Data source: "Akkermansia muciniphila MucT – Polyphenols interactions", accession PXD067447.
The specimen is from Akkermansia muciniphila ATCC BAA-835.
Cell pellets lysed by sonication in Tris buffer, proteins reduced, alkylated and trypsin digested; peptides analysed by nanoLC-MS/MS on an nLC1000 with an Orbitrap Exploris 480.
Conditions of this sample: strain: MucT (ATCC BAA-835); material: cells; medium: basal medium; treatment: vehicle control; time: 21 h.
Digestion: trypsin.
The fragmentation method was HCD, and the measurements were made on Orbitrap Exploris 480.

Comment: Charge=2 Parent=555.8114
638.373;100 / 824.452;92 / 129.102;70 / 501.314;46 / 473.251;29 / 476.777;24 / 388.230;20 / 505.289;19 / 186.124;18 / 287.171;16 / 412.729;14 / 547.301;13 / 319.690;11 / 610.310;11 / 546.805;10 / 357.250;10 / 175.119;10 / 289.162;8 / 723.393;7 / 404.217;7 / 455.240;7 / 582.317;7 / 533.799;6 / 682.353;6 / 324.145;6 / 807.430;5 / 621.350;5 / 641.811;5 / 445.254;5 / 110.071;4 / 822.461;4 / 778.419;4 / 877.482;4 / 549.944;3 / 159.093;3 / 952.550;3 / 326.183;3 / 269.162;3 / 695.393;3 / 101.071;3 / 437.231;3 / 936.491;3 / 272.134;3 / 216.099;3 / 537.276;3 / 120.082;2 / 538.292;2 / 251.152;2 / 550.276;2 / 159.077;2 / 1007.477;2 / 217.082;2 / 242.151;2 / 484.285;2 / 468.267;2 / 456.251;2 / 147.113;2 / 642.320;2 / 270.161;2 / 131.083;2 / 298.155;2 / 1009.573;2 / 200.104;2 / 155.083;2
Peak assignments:
- immonium H, 110.071
- a2, 131.083
- b2, 159.077
- immonium W, 159.093
- y1, 175.119
- int(GK), 186.124
- int(HL), 251.152
- b3-H2O, 269.162
- y2-NH3, 272.134
- b3, 287.171
- y2, 289.162
- y5++, 319.690
- int(WH), 324.145
- y3, 388.230
- y6-NH3++, 404.217
- y6++, 412.729
- int(WHL), 437.231
- a4, 445.254
- b4-H2O, 455.240
- y7-NH3++, 468.267
- b4, 473.251
- y7++, 476.777
- y4-NH3, 484.285
- y4, 501.314
- y8++, 505.289
- precursor-H2O++, 546.805
- precursor-NH3++, 547.301
- a5, 582.317
- b5, 610.310
- y5-NH3, 621.350
- y5, 638.373
- b6, 723.393
- y6-NH3, 807.430
- b7, 822.461
- y6, 824.452
- y7, 952.550
- y8, 1009.573
Best hit: TGKWHLVNR
Confidence: 0.99
Could also be: nothing close
Elemental formula: C50H79N17O12 | Theoretical neutral mass: 1109.6094 Da | Share of listed intensity explained: 77% | Bond coverage: 8 of 8 | Protein match: Prepilin-type N-terminal cleavage/methylation domain-containing protein (Amuc_1523, B2ULF7) | Position in protein: 118-126 | Observed mass: 1109.608 Da